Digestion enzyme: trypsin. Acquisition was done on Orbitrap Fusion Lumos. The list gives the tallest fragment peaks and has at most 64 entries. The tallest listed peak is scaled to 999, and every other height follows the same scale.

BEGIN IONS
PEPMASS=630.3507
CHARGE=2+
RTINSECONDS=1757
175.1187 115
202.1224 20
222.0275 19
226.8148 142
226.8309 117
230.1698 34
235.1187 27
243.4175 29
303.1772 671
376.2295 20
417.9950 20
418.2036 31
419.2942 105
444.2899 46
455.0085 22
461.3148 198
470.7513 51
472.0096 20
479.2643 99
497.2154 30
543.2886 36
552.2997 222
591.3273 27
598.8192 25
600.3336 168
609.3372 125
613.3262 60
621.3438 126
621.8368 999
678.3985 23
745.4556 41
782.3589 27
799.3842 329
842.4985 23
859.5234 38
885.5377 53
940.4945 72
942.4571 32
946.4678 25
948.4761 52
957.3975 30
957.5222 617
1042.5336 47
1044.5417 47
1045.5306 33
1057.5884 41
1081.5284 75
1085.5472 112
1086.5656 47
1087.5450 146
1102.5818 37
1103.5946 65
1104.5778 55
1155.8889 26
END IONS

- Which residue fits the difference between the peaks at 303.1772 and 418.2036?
  Delta = 115.0264; match: aspartate (D) (residue mass 115.0269).

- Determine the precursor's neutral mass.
  Computed: 1258.687 Da. Method: (m/z − 1.00728) × 2.

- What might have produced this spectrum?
  (tmtpro)-RPHFDAGR 85%

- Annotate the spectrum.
  175.1187 is y1, 303.1772 is y3, 418.2036 is y4, 799.3842 is y7, 461.3148 is b1, 842.4985 is b4, 957.5222 is b5, 479.2643 is b5^2+, 543.2886 is b7^2+, 782.3589 is y7-NH3, 678.3985 is b3-NH3, 940.4945 is b5-NH3, 470.7513 is b5-NH3^2+, 621.3438 is p-H2O^2+, 621.8368 is p-NH3^2+, 235.1187 is internal PH, 497.2154 is internal PHFD

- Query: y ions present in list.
  y1, y3, y4 and y7.

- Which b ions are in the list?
  b1, b4, b5 and b7.

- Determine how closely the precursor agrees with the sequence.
  Using the theoretical m/z of 630.3500, one obtains an error of +1.0 ppm.

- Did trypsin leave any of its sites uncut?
  Zero.